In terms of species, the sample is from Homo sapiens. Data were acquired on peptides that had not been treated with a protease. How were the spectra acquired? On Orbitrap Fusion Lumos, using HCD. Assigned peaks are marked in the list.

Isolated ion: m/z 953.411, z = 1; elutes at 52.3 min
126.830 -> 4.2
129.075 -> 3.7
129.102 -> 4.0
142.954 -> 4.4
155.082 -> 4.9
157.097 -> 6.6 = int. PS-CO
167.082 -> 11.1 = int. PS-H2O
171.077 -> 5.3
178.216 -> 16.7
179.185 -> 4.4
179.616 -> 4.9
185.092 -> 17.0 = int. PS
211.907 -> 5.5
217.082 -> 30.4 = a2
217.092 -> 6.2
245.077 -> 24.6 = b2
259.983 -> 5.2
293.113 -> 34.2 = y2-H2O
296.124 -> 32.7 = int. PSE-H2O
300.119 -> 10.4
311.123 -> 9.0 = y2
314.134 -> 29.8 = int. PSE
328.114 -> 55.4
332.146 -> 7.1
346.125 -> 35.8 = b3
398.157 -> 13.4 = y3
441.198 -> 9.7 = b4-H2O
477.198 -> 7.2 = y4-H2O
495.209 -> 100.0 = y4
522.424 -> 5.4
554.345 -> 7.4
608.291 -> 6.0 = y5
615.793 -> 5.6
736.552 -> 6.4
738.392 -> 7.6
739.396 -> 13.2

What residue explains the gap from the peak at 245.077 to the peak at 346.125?
The match is threonine (T): gap 101.048, residue mass 101.048.

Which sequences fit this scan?
* DETIPSEY (secure)

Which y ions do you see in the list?
y2, y3, y4 and y5.